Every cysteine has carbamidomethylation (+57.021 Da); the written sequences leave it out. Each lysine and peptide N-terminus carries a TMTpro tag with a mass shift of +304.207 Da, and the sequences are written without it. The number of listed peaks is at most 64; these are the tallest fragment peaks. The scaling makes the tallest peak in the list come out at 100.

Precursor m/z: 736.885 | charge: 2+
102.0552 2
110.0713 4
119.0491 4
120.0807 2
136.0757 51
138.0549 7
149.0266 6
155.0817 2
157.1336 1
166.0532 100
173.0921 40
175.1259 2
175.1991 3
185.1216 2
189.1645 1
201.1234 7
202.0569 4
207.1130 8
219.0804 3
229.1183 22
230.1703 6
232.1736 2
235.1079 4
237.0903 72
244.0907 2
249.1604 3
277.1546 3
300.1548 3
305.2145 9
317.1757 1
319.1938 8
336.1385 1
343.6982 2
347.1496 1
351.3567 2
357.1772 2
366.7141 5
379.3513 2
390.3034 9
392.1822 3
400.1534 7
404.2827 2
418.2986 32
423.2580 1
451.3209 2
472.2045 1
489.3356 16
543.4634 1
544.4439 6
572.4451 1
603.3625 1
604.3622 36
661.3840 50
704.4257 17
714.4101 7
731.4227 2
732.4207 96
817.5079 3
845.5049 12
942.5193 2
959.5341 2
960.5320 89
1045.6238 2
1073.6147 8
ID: LADGAIDLYAM(+15.99) (confidence 99%)
Elemental formula: C59[13C]7H106N12[15N]2O21S | Protein: Very long-chain specific acyl-CoA dehydrogenase, mitochondrial (ACADVL, P49748) | Residues: 568-578 | Organism: Homo sapiens | Precursor neutral mass: 1471.755 Da | Stretches of unproven order: none
Fragment assignments: 102.0552 -> y1-CH4SO, 136.0757 -> imm. Y, 166.0532 -> y1, 173.0921 -> y2-CH4SO, 201.1234 -> internal ID-CO, 207.1130 -> internal YA-CO, 219.0804 -> y2-H2O, 229.1183 -> internal ID, 235.1079 -> internal YA, 237.0903 -> y2, 244.0907 -> internal ADG, 249.1604 -> internal LY-CO, 277.1546 -> internal LY, 300.1548 -> internal AID, 305.2145 -> tag ion, 357.1772 -> internal DGAI, 390.3034 -> a1, 392.1822 -> internal DLY, 400.1534 -> y3, 418.2986 -> b1, 489.3356 -> b2, 604.3622 -> b3, 661.3840 -> b4, 704.4257 -> a5, 714.4101 -> b5-H2O, 732.4207 -> b5, 817.5079 -> a6, 845.5049 -> b6, 942.5193 -> b7-H2O, 960.5320 -> b7, 1045.6238 -> a8, 1073.6147 -> b8

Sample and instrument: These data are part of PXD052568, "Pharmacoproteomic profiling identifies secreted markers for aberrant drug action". Sample: Homo sapiens. Experimental condition: strain: HepaRG. Digestion: trypsin.